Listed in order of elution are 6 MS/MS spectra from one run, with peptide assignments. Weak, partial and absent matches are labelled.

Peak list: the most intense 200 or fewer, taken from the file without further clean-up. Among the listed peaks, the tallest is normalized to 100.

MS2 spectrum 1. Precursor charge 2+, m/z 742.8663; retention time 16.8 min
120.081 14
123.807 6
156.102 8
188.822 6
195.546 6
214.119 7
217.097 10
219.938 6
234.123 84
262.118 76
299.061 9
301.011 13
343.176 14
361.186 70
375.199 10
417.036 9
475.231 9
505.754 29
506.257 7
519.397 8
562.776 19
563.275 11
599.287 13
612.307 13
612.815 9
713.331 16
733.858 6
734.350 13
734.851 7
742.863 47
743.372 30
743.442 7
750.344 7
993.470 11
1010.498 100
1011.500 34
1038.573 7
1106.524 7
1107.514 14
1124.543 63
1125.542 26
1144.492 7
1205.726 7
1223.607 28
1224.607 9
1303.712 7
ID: NFVNPK[+72.0211]NSHNNK
Confidence: 90%
Alternatives: n/a
What each peak is: 1010.498 y8, 234.123 a2, 262.118 b2, 361.186 b3, 1124.543 y9, 742.863 precursor(2+), 1011.500 y8 isotope, 743.372 precursor(2+) isotope, 505.754 y8(2+), 1223.607 y10, 1125.542 y9 isotope, 562.776 y9(2+), 713.331 y6, 343.176 b3-H2O, 120.081 Imm-F, 1107.514 y9-NH3, 612.307 y10(2+), 599.287 y5, 734.350 precursor-NH3(2+), 563.275 y9(2+) isotope, 993.470 y8-NH3, 375.199 y3, 475.231 b4, 1224.607 y10 isotope, 1106.524 y9-H2O, 734.851 precursor-NH3(2+) isotope, 506.257 y8(2+) isotope, 214.119 int(VN), 733.858 precursor-H2O(2+)

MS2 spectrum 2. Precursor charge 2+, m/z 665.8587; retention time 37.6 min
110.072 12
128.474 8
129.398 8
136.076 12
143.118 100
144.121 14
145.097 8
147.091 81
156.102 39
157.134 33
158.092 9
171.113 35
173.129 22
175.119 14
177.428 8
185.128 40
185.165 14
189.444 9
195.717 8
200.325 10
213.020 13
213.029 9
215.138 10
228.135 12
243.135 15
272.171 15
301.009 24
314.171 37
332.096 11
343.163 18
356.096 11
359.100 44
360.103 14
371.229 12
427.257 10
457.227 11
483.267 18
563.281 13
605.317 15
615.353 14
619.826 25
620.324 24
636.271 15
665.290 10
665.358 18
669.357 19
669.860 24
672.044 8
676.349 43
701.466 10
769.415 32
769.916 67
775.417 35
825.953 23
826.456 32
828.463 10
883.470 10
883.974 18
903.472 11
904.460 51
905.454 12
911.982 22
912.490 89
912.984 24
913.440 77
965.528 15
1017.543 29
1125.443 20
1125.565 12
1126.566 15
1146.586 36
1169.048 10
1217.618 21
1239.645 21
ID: IAELEVAEK[+72.0211]EK
Confidence: 45%
Alternatives: IAELEVAEKEK[+72.0211] [45%]
What each peak is, assuming the first: 904.460 y7, 676.349 y5, 185.128 b2, 314.171 b3, 1146.586 y9, 775.417 y6, 157.134 a2, 1017.543 y8, 1217.618 y10, 605.317 y4, 427.257 b4

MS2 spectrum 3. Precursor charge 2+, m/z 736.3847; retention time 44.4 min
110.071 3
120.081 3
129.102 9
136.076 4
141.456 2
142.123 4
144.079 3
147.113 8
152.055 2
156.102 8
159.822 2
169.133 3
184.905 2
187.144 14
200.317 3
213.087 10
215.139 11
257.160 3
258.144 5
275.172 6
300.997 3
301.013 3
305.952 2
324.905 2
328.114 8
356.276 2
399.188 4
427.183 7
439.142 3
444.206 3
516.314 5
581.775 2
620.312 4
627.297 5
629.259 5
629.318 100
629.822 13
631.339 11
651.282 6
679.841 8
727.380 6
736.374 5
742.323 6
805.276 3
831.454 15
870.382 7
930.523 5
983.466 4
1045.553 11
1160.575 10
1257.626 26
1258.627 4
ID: LTPDDVK[+72.0211]DQIQK
Confidence: 90%
Alternatives: n/a
What each peak is: 629.318 y10(2+), 1257.626 y10, 831.454 y6, 187.144 a2, 629.822 y10(2+) isotope, 631.339 y5, 1045.553 y8, 215.139 b2, 213.087 int(PD), 1160.575 y9, 129.102 y1-H2O, 147.113 y1, 328.114 int(PDD), 679.841 y11(2+), 427.183 int(PDDV), 727.380 precursor-H2O(2+), 275.172 y2, 742.323 int(PDDVK[+72.0211]D), 516.314 y4, 258.144 y2-NH3, 930.523 y7, 627.297 int(PDDVK[+72.0211]), 1258.627 y10 isotope, 620.312 y10-H2O(2+), 257.160 y2-H2O, 444.206 int(K[+72.0211]DQ)

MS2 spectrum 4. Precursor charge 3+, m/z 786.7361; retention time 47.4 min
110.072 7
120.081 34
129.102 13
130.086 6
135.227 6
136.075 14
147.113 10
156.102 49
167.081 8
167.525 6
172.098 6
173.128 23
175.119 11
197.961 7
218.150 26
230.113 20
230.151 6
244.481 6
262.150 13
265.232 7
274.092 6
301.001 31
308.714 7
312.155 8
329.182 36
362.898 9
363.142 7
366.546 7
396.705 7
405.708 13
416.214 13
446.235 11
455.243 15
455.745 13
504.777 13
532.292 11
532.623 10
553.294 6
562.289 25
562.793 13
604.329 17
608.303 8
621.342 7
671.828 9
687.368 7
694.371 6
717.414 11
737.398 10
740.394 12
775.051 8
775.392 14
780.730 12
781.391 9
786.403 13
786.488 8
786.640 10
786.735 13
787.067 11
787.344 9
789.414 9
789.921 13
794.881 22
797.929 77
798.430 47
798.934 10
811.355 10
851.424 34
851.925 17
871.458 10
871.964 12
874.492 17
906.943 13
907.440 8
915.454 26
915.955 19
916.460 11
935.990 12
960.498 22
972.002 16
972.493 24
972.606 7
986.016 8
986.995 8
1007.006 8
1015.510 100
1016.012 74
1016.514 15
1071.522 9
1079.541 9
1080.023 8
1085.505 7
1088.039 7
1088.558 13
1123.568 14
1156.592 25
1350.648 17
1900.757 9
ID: K[+72.0211]KHQESVVDFQDQIDQLTK
Confidence: 85%
Alternatives: KK[+72.0211]HQESVVDFQDQIDQLTK [5%]
What each peak is, assuming the first: 120.081 Imm-F, 562.289 b9(2+), 173.128 a1, 960.498 y8, 604.329 y5, 1350.648 y11, 455.243 b7(2+), 1123.568 b9, 129.102 y1-H2O, 786.735 precursor(3+), 405.708 b6(2+), 562.793 b9(2+) isotope, 504.777 b8(2+), 455.745 b7(2+) isotope, 1088.558 y9, 780.730 precursor-H2O(3+), 717.414 y6, 446.235 b7-H2O(2+), 787.067 precursor(3+) isotope, 147.113 y1, 1071.522 y9-NH3, 1079.541 y18(2+), 396.705 b6-H2O(2+), 110.072 Imm-H, 130.086 y1-NH3, 230.151 y2-H2O

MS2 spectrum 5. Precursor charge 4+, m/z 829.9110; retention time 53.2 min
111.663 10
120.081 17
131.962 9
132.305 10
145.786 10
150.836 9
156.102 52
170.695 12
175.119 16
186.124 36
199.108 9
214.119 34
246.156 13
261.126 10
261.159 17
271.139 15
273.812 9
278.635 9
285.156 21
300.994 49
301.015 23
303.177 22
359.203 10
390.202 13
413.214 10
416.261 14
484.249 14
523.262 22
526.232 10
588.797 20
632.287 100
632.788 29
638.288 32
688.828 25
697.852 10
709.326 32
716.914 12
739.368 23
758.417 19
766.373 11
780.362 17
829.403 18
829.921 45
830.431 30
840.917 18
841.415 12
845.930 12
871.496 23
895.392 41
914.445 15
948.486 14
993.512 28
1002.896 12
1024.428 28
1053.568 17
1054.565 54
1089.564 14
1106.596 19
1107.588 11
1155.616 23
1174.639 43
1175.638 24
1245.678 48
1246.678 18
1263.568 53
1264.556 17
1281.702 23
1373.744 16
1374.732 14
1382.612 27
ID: none found

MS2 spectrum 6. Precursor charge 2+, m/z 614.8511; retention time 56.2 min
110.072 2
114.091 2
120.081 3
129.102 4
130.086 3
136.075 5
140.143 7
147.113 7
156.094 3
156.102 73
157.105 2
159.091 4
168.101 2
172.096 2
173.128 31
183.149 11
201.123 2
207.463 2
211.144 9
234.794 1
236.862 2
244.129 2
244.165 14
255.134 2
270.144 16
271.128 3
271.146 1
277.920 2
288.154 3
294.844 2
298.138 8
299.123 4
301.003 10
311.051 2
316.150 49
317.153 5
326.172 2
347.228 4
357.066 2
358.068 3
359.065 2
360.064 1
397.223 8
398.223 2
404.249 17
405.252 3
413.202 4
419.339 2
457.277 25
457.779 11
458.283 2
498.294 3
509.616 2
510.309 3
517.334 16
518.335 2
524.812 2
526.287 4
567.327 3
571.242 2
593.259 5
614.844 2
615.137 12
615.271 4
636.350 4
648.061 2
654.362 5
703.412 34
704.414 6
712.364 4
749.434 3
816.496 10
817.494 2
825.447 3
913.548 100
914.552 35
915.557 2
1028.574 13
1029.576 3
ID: K[+72.0211]DPLWIGSIK
Confidence: 90%
Alternatives: n/a
What each peak is: 913.548 y8, 316.150 b2, 914.552 y8 isotope, 703.412 y6, 173.128 a1, 457.277 y8(2+), 404.249 y4, 517.334 y5, 1028.574 y9, 183.149 int(PL-CO), 457.779 y8(2+) isotope, 816.496 y7, 211.144 int(PL), 298.138 b2-H2O, 397.223 int(PLW), 147.113 y1, 704.414 y6 isotope, 317.153 b2 isotope, 654.362 int(PLWIGS), 129.102 y1-H2O, 347.228 y3, 712.364 b5, 526.287 b4, 413.202 b3, 299.123 b2-NH3, 159.091 Imm-W, 1029.576 y9 isotope, 130.086 y1-NH3, 510.309 int(PLWI), 567.327 int(PLWIG), 498.294 a4, 825.447 b6, 288.154 a2, 405.252 y4 isotope, 817.494 y7 isotope, 518.335 y5 isotope, 915.557 y8 2nd isotope, 614.844 precursor(2+), 326.172 int(DPL), 458.283 y8(2+) 2nd isotope, 201.123 int(SI), 398.223 int(PLW) isotope

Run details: Organism(s): Frankliniella sp. BIOUG14947-G11. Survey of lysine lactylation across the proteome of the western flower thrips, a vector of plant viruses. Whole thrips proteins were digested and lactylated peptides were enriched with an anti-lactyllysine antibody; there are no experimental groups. Whole thrips ground in liquid nitrogen, urea lysis, TCA precipitation, trypsin digestion, anti-L-lactyllysine antibody immunoaffinity enrichment; nanoLC reversed-phase C18, 60 min gradient, Orbitrap data-dependent MS/MS (HCD). Conditions of this sample: material: whole insect; extract: anti-lactyllysine immunoaffinity enrichment. Digestion was done with trypsin. Acquisition details: instrument Q Exactive HF, fragmentation HCD.